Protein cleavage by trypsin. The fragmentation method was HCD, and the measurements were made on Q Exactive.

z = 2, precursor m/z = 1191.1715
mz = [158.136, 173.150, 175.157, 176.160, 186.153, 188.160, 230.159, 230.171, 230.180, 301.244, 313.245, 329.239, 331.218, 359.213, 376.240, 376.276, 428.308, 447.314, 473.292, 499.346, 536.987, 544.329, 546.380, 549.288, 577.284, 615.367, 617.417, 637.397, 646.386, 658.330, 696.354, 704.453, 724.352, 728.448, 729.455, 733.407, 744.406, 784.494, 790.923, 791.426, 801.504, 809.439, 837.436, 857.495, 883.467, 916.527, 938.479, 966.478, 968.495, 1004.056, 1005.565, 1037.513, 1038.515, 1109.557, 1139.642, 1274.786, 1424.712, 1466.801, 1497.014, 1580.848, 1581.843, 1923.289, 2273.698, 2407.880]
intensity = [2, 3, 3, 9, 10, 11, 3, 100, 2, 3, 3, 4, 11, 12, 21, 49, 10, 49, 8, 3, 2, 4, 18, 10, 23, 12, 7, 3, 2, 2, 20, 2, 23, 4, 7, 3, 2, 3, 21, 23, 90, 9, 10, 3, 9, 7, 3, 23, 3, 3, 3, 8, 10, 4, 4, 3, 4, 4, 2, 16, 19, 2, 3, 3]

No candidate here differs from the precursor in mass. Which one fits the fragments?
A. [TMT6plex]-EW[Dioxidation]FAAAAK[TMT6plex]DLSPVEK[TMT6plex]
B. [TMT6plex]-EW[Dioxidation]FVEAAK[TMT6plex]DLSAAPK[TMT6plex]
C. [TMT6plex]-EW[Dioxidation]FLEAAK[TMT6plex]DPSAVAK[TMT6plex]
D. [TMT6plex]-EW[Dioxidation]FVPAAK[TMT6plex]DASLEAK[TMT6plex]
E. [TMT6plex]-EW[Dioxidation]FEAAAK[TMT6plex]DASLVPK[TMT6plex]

Choice C, [TMT6plex]-EW[Dioxidation]FLEAAK[TMT6plex]DPSAVAK[TMT6plex]. In terms of matched b and y ions, the counts are 4 for A, 4 for B, 17 for C, 5 for D and 5 for E.

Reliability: 90%
Identified fragments: 376.276 y1; 447.314 y2; 546.380 y3; 617.417 y4; 704.453 y5; 801.504 y6; 916.527 y7; 637.397 y8^2; 359.213 b1; 577.284 b2; 724.352 b3; 837.436 b4; 966.478 b5; 1037.513 b6; 733.407 b8^2; 1580.848 b9; 790.923 b9^2; 331.218 a1; 549.288 a2; 696.354 a3; 809.439 a4; 938.479 a5; 473.292 internal K[TMT6plex]D; 544.329 internal AK[TMT6plex]D; 615.367 internal AAK[TMT6plex]D; 230.171 cleaved tag; 791.426 b9^2 M+1; 1038.515 b6 M+1; 1581.843 b9 M+1